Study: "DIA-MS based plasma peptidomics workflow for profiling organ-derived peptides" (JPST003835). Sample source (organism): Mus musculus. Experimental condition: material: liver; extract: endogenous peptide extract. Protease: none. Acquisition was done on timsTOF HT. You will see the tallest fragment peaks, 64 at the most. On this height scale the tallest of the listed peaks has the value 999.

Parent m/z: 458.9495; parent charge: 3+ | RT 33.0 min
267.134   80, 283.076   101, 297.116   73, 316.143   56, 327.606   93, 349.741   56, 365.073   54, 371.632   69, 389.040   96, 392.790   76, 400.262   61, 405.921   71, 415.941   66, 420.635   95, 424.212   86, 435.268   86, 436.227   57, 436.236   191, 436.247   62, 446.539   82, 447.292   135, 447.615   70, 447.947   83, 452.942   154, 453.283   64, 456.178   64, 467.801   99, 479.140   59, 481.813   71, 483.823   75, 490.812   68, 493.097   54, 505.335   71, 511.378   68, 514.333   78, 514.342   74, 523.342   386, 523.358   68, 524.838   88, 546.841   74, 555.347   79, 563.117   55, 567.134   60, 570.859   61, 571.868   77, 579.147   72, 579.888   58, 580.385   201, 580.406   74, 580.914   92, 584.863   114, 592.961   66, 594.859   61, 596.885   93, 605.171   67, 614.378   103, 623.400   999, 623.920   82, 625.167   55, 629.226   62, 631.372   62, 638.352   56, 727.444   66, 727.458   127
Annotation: 436.236 = y(4) | 523.342 = y(9)++ | 579.888 = y(10)++ | 623.400 = y(11)++ | 727.444 = b(6) | 631.372 = y(6)-NH3 | 514.333 = y(9)-H2O++ | 555.347 = b(10)-H2O++ | 452.942 = precursor-H2O+++
Matches: {"(+42.01)-SSIIRKVISTTK": "good, 90%"}
Modified residues: acetylation on the N-terminus
Calculated monoisotopic mass: 1373.8242 Da
Share of listed intensity explained: 33%
Backbone bonds with an ion: 5 of 11
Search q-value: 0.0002
Taxon: Mus musculus
Observed mass: 1373.827 Da
Order taken from the database: I4-K6, V7-I8, S9-K12